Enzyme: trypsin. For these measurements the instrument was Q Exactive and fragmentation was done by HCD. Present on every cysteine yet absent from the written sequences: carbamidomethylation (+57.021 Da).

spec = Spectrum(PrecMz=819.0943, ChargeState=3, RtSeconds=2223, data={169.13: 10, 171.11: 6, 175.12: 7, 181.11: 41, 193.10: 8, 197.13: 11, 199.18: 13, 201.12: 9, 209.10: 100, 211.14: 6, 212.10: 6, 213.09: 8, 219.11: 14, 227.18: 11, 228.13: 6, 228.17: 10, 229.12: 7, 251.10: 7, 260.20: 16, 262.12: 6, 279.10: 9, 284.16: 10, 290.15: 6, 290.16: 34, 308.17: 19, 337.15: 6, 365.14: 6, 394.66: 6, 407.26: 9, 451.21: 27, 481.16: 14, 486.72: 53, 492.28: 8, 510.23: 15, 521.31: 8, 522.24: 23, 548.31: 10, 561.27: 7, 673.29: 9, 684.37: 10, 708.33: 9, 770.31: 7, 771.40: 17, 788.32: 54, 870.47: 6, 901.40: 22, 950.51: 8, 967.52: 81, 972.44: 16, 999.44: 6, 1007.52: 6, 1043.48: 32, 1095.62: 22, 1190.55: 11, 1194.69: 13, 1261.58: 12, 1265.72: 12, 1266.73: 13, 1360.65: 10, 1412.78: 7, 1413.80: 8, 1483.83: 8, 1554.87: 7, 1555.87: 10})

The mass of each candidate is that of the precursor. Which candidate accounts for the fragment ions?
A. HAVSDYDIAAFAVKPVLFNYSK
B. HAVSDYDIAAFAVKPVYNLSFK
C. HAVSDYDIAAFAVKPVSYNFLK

Best fit: C
Totals of matched b and y ions: 26 for A, 26 for B and 30 for C.

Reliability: 99%
Labelled peaks:
| m/z | ion |
|---|---|
| 260.20 | y2 |
| 407.26 | y3 |
| 521.31 | y4 |
| 684.37 | y5 |
| 771.40 | y6 |
| 870.47 | y7 |
| 967.52 | y8 |
| 1095.62 | y9 |
| 548.31 | y9²⁺ |
| 1194.69 | y10 |
| 1265.72 | y11 |
| 1412.78 | y12 |
| 1483.83 | y13 |
| 1554.87 | y14 |
| 209.10 | b2 |
| 308.17 | b3 |
| 510.23 | b5 |
| 673.29 | b6 |
| 337.15 | b6²⁺ |
| 788.32 | b7 |
| 394.66 | b7²⁺ |
| 901.40 | b8 |
| 451.21 | b8²⁺ |
| 972.44 | b9 |
| 486.72 | b9²⁺ |
| 1043.48 | b10 |
| 522.24 | b10²⁺ |
| 1190.55 | b11 |
| 1261.58 | b12 |
| 1360.65 | b13 |
| 290.16 | b3-H2O |
| 770.31 | b7-H2O |
| 181.11 | a2 |
| 169.13 | int. PV-CO |
| 171.11 | int. AV |
| 197.13 | int. PV |
| 201.12 | int. DI-CO |
| 219.11 | int. AF |
| 228.17 | int. VK |
| 229.12 | int. DI |
| 251.10 | int. SY |
| 262.12 | int. NF |
| 279.10 | int. DY |
| 284.16 | int. PVS |
| 290.15 | int. AAF |
| 365.14 | int. SYN |
| 481.16 | int. SDYD |
| 561.27 | int. PVSYN |
| 708.33 | int. PVSYNF |
| 1266.73 | y11 isotope |
| 1555.87 | y14 isotope |